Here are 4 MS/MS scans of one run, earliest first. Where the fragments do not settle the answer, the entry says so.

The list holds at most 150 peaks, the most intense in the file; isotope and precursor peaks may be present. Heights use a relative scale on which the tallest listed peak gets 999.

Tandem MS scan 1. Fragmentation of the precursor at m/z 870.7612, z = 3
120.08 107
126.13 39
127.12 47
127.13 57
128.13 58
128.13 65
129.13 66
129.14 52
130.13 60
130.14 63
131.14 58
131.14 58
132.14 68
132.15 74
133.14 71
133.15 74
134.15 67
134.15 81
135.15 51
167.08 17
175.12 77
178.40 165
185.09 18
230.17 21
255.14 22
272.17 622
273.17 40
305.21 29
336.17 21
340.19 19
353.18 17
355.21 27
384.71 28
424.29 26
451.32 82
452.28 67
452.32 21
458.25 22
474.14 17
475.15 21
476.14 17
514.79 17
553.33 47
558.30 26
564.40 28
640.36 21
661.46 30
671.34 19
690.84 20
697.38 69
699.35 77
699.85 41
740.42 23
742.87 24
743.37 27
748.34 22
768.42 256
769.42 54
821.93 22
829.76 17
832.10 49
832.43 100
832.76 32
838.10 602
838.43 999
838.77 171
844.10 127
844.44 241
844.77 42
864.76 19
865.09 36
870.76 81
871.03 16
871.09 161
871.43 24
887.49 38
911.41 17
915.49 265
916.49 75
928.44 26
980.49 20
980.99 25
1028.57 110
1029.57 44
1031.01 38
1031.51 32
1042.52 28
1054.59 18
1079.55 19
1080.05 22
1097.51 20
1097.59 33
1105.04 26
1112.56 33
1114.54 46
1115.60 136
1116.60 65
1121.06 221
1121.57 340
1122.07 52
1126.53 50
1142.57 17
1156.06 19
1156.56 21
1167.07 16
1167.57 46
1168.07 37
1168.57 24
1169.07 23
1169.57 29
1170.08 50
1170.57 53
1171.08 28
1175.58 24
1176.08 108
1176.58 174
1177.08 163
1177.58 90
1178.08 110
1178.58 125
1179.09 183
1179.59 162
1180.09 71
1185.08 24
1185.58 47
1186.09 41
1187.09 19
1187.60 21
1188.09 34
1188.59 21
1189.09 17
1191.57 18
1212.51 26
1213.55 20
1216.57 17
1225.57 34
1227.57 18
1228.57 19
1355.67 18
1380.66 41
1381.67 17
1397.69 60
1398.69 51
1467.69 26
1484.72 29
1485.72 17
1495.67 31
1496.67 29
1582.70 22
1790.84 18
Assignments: 838.43 precursor-H3PO4+++ isotope | 272.17 y2 | 838.10 precursor-H3PO4+++ | 1121.57 b18-H3PO4++ isotope | 915.49 b6 | 768.42 b5 | 1121.06 b18-H3PO4++ | 838.77 precursor-H3PO4+++ 2nd isotope | 871.09 precursor+++ isotope | 1115.60 b8 | 1028.57 b7 | 120.08 imm F | 134.15 tag reporter | 870.76 precursor+++ | 175.12 y1 | 699.35 y12-H3PO4++ | 916.49 b6 isotope | 133.15 tag reporter | 132.15 tag reporter | 133.14 tag reporter | 697.38 b4 | 132.14 tag reporter | 134.15 tag reporter | 452.28 b1 | 129.13 tag reporter | 128.13 tag reporter | 1116.60 b8 isotope | 130.14 tag reporter | 130.13 tag reporter | 1397.69 y12-H3PO4 | 131.14 tag reporter | 128.13 tag reporter | 131.14 tag reporter | 127.13 tag reporter | 769.42 b5 isotope | 129.14 tag reporter | 1122.07 b18-H3PO4++ 2nd isotope | 1398.69 y12-H3PO4 isotope | 135.15 tag reporter | 127.12 tag reporter | 553.33 b2 | 1114.54 y9-H3PO4 | 1029.57 b7 isotope | 699.85 y12-H3PO4++ isotope | 273.17 y2 isotope | 126.13 tag reporter | 887.49 a6 | 1031.01 y19-H3PO4++ | 865.09 precursor-NH3+++ | 1097.59 b8-H2O | 1031.51 y19-H3PO4++ isotope | 1495.67 y12 | 1484.72 y13-H3PO4 | 305.21 whole tag | 1496.67 y12 isotope | 743.37 y13-H3PO4++ isotope | 355.21 y3-H3PO4 | 928.44 y7-H3PO4 | 424.29 a1 | 1212.51 y9 | 980.99 y18-H3PO4++ isotope | 871.43 precursor+++ 2nd isotope | 742.87 y13-H3PO4++ | 740.42 a5 | 748.34 y12++ | 1582.70 y13 | 255.14 y2-NH3 | 1080.05 b17++ isotope | 336.17 y5-H3PO4++ | 640.36 b3 | 980.49 y18-H3PO4++ | 671.34 y5-H3PO4 | 864.76 precursor-H2O+++ | 1079.55 b17++ | 185.09 int SP | 167.08 int SP-H2O | 1485.72 y13-H3PO4 isotope
First choice: [+304.2071]-FTSGAFLSPSVSVQEC[+57.0215]RT[+79.9663]PR, 99%

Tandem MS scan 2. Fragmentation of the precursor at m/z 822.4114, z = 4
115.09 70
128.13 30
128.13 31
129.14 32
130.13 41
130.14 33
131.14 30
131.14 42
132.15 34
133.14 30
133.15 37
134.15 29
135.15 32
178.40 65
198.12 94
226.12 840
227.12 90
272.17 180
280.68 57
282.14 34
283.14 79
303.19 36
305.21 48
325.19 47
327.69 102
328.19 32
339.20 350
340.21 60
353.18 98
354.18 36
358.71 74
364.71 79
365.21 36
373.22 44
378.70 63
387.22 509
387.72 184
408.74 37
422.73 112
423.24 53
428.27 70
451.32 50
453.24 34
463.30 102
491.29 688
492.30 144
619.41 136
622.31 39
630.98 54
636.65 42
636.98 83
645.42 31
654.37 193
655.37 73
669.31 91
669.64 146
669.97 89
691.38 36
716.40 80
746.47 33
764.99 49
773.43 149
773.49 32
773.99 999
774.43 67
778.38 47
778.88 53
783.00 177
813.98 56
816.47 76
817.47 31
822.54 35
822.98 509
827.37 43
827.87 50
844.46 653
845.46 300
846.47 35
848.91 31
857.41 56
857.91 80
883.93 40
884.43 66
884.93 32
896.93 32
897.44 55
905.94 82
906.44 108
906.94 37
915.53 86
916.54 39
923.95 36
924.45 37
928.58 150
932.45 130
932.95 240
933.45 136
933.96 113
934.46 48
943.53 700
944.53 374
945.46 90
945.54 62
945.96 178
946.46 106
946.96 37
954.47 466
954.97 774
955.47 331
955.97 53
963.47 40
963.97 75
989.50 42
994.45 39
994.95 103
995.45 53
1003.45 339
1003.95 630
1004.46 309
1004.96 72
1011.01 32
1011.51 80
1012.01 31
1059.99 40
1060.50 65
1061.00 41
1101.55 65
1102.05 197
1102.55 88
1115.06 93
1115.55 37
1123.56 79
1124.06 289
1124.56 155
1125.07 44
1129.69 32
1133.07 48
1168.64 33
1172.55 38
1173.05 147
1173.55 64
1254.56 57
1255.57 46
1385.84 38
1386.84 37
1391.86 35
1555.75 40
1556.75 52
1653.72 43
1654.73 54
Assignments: 954.97 y18-H3PO4++ isotope | 943.53 b6 | 491.29 b1 | 844.46 b5 | 1003.95 y18++ isotope | 954.47 y18-H3PO4++ | 944.53 b6 isotope | 339.20 int PQL | 1003.45 y18++ | 955.47 y18-H3PO4++ 2nd isotope | 1004.46 y18++ 2nd isotope | 845.46 b5 isotope | 654.37 y5 | 272.17 y2 | 773.43 b4 | 669.64 y18+++ isotope | 492.30 b1 isotope | 906.44 y17-H3PO4++ isotope | 994.95 y18-NH3++ | 327.69 y5++ | 463.30 a1 | 353.18 int PPSA | 669.31 y18+++ | 669.97 y18+++ 2nd isotope | 915.53 a6 | 905.94 y17-H3PO4++ | 857.91 y16-H3PO4++ isotope | 716.40 b3 | 283.14 int PQG | 1123.56 y21-H3PO4++ | 816.47 a5 | 655.37 y5 isotope | 1004.96 y18++ 3rd isotope | 428.27 y3 | 774.43 b4 isotope | 1060.50 y19++ isotope | 945.54 b6 2nd isotope | 340.21 int PQL isotope | 857.41 y16-H3PO4++ | 1654.73 y14 isotope | 778.88 y14-H3PO4++ isotope | 995.45 y18-NH3++ isotope | 955.97 y18-H3PO4++ 3rd isotope | 1556.75 b26++ | 827.87 y14++ isotope | 305.21 whole tag | 325.19 int VPQ | 778.38 y14-H3PO4++ | 827.37 y14++ | 1653.72 y14 | 131.14 tag reporter | 1061.00 y19++ 2nd isotope | 130.13 tag reporter | 1059.99 y19++ | 1555.75 y14-H3PO4 | 994.45 y18-H2O++ | 916.54 a6 isotope | 1172.55 y21++ | 906.94 y17-H3PO4++ 2nd isotope | 133.15 tag reporter | 354.18 int PQGA | 846.47 b5 2nd isotope | 132.15 tag reporter | 453.24 int PQGAV | 282.14 int PPS | 1168.64 b8 | 130.14 tag reporter | 129.14 tag reporter | 135.15 tag reporter | 1011.01 y19-H3PO4++ | 328.19 y5++ isotope | 817.47 a5 isotope | 128.13 tag reporter | 128.13 tag reporter | 131.14 tag reporter | 133.14 tag reporter | 134.15 tag reporter
First choice: [+304.2071]-WPQGAVPQLPPSAPATSEMTTT[+79.9663]PERPR, 35%; else [+304.2071]-WPQGAVPQLPPSAPATS[+79.9663]EMTTTPERPR, 30%; else [+304.2071]-WPQGAVPQLPPSAPATSEMTT[+79.9663]TPERPR, 10%; else [+304.2071]-WPQGAVPQLPPSAPAT[+79.9663]SEMTTTPERPR, 10%
The peaks do not settle the modification site.

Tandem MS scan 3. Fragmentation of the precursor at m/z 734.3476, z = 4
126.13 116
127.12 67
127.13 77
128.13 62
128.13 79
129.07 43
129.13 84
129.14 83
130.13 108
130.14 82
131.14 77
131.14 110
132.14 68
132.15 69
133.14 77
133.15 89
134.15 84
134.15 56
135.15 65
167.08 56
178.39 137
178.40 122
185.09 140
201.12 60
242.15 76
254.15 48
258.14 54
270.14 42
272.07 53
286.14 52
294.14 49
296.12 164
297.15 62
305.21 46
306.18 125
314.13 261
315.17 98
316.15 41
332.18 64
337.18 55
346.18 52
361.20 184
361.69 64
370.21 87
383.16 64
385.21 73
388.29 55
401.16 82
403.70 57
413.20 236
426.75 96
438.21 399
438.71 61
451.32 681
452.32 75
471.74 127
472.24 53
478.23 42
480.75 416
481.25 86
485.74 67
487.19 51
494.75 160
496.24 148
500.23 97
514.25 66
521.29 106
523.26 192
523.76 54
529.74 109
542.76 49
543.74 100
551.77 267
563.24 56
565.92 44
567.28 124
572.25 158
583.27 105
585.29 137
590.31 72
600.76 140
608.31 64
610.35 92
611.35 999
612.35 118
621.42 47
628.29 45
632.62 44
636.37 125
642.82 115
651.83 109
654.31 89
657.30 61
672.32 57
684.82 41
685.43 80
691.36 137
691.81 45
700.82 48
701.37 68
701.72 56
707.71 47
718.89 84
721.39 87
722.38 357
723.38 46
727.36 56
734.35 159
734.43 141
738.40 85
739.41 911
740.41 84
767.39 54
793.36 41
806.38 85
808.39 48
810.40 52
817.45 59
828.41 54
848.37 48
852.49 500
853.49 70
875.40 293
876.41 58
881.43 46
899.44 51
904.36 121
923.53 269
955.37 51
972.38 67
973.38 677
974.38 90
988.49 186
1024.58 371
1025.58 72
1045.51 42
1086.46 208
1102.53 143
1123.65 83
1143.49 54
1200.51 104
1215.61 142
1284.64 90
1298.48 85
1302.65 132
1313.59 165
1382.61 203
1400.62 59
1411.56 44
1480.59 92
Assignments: 611.35 y2 | 739.41 y3 | 451.32 y1 | 973.38 b6-H3PO4 | 852.49 y4 | 1024.58 y6 | 722.38 y3-NH3 | 923.53 y5 | 314.13 int PSE | 413.20 int PSEV | 1086.46 b7-H3PO4 | 1313.59 b10-H3PO4 | 296.12 int PSE-H2O | 734.35 precursor++++ | 185.09 int SP | 585.29 int PSEVTA | 691.36 b4-H3PO4 | 306.18 y2++ | 904.36 b5 | 612.35 y2 isotope | 126.13 tag reporter | 131.14 tag reporter | 130.13 tag reporter | 521.29 b2 | 1200.51 b9-H3PO4 | 315.17 int GGLS | 426.75 y4++ | 1480.59 b11-H2O | 974.38 b6-H3PO4 isotope | 133.15 tag reporter | 370.21 y3++ | 721.39 y3-H2O | 1298.48 b9 | 806.38 b5-H3PO4 | 740.41 y3 isotope | 129.13 tag reporter | 718.89 y10++ | 134.15 tag reporter | 129.14 tag reporter | 1123.65 y7 | 401.16 int SPSE | 130.14 tag reporter | 128.13 tag reporter | 133.14 tag reporter | 131.14 tag reporter | 127.13 tag reporter | 242.15 int IQ | 452.32 y1 isotope | 385.21 int LSPS | 1025.58 y6 isotope | 590.31 b3-H3PO4 | 853.49 y4 isotope | 132.15 tag reporter | 132.14 tag reporter | 127.12 tag reporter | 514.25 int PSEVT | 135.15 tag reporter | 361.69 y3-NH3++ | 128.13 tag reporter | 201.12 int LS | 1400.62 b11-H3PO4 | 167.08 int SP-H2O | 134.15 tag reporter | 258.14 int GLS | 1143.49 b8-H3PO4 | 305.21 whole tag | 723.38 y3-NH3 isotope | 1411.56 b10 | 316.15 int SEV
First choice: [+304.2071]-SES[+79.9663]TDS[+79.9663]LGGLSPSEVTAIQC[+57.0215]K[+304.2071], 60%; else [+304.2071]-SEST[+79.9663]DS[+79.9663]LGGLSPSEVTAIQC[+57.0215]K[+304.2071], 30%; else [+304.2071]-S[+79.9663]ESTDS[+79.9663]LGGLSPSEVTAIQC[+57.0215]K[+304.2071], 5%
The peaks do not settle the modification site.

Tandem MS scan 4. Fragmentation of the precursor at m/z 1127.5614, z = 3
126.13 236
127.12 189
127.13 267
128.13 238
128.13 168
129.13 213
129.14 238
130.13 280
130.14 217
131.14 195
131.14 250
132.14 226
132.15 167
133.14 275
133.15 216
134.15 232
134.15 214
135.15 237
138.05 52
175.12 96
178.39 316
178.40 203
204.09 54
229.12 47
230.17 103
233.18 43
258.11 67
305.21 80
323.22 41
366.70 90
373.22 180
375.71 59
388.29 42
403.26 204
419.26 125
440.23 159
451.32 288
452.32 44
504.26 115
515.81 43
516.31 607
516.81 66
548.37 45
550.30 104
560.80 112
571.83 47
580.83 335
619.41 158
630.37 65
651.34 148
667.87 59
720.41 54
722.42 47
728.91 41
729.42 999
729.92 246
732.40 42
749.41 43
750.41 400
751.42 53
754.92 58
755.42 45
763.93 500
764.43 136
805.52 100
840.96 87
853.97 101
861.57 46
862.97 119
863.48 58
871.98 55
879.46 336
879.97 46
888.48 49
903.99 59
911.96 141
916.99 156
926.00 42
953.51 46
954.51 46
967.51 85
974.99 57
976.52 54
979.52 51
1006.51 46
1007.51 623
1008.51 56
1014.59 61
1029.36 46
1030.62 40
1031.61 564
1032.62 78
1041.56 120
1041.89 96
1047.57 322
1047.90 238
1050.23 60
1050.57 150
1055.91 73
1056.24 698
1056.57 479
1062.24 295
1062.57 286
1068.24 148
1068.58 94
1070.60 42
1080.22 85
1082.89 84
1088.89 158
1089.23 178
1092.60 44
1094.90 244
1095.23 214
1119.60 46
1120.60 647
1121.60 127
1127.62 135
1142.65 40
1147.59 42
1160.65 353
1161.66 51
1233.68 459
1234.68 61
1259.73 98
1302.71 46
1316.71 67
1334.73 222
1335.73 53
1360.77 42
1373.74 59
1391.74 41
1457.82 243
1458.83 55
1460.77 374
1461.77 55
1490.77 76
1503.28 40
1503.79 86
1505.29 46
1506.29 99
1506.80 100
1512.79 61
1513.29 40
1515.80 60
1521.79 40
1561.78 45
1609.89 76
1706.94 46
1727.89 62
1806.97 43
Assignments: 729.42 y10++ | 1120.60 b7 | 1007.51 b6 | 516.31 y6++ | 1031.61 y6 | 763.93 y11-H3PO4++ | 1233.68 b8 | 750.41 b4 | 1460.77 b11-H3PO4 | 1160.65 y7 | 879.46 b5 | 580.83 y7++ | 130.13 tag reporter | 133.14 tag reporter | 127.13 tag reporter | 131.14 tag reporter | 729.92 y10++ isotope | 1094.90 precursor-H3PO4+++ | 1457.82 y10 | 128.13 tag reporter | 129.14 tag reporter | 135.15 tag reporter | 126.13 tag reporter | 134.15 tag reporter | 132.14 tag reporter | 1334.73 b9 | 130.14 tag reporter | 133.15 tag reporter | 134.15 tag reporter | 1095.23 precursor-H3PO4+++ isotope | 129.13 tag reporter | 403.26 y4++ | 131.14 tag reporter | 127.12 tag reporter | 373.22 y3 | 128.13 tag reporter | 132.15 tag reporter | 651.34 b3 | 911.96 y13++ | 764.43 y11-H3PO4++ isotope | 1121.60 b7 isotope | 419.26 b1 | 862.97 y13-H3PO4++ | 550.30 b2 | 805.52 y4 | 1259.73 y8 | 175.12 y1 | 305.21 whole tag | 1032.62 y6 isotope | 1316.71 b9-H2O | 258.11 int EQ | 516.81 y6++ isotope | 630.37 y8++ | 1014.59 y6-NH3 | 1234.68 b8 isotope | 1373.74 b10-H2O | 863.48 y13-H3PO4++ isotope | 974.99 y15-H3PO4++ | 1008.51 b6 isotope | 1458.83 y10 isotope | 1461.77 b11-H3PO4 isotope | 720.41 y10-H2O++ | 751.42 b4 isotope | 1335.73 b9 isotope | 979.52 a6 | 1161.66 y7 isotope | 229.12 int VE | 571.83 y7-H2O++ | 722.42 a4 | 1092.60 a7 | 1360.77 y9 | 732.40 b4-H2O | 1391.74 b10 | 1142.65 y7-H2O
First choice: [+304.2071]-NMTVEQLLTGS[+79.9663]PTS[+79.9663]PTVEPEK[+304.2071]PTR, 98%

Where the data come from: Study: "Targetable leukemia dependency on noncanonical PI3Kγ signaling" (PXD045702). Origin (species): Homo sapiens. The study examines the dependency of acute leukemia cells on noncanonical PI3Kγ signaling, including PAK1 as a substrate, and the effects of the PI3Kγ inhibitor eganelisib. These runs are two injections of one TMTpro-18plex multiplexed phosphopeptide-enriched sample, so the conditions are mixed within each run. Conditions of this sample: extract: phosphopeptide enrichment (Fe-NTA). The protein sample was treated with trypsin for digestion. Spectra from Orbitrap Fusion Lumos, fragmentation method HCD.